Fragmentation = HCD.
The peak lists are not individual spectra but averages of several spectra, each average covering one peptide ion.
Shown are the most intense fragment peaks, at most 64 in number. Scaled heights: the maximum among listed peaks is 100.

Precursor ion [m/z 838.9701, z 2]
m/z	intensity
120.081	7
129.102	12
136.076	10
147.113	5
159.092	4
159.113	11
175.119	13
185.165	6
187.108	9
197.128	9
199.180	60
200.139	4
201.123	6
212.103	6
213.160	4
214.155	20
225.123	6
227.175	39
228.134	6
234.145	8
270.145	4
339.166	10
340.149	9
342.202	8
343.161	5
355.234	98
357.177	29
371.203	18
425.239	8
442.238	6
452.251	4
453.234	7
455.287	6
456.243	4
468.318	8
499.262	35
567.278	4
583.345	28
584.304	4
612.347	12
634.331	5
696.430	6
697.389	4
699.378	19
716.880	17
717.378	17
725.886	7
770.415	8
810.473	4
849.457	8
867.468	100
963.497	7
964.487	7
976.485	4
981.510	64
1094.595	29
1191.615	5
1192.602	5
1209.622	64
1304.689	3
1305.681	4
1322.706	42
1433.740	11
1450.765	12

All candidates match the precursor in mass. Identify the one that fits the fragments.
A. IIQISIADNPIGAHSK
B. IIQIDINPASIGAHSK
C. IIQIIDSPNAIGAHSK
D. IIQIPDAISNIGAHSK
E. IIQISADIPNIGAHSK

B; IIQIDINPASIGAHSK. Matched b and y ion counts: 13 for A, 21 for B, 15 for C, 13 for D and 13 for E.

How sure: almost certain
Assigned peaks: 147.113 [y1] | 234.145 [y2] | 371.203 [y3] | 442.238 [y4] | 499.262 [y5] | 612.347 [y6] | 699.378 [y7] | 770.415 [y8] | 867.468 [y9] | 981.510 [y10] | 1094.595 [y11] | 1209.622 [y12] | 1322.706 [y13] | 1450.765 [y14] | 725.886 [y14(2+)] | 227.175 [b2] | 355.234 [b3] | 468.318 [b4] | 583.345 [b5] | 696.430 [b6] | 810.473 [b7] | 129.102 [y1-18] | 849.457 [y9-18] | 963.497 [y10-18] | 964.487 [y10-17] | 1191.615 [y12-18] | 1192.602 [y12-17] | 1304.689 [y13-18] | 1305.681 [y13-17] | 1433.740 [y14-17] | 716.880 [y14-18(2+)] | 717.378 [y14-17(2+)] | 199.180 [a2] | 200.139 [IN-28 internal] | 201.123 [SI internal] | 212.103 [NP internal] | 228.134 [IN internal] | 342.202 [IDI internal] | 343.161 [DIN internal] | 357.177 [QID internal] | 456.243 [IDIN internal]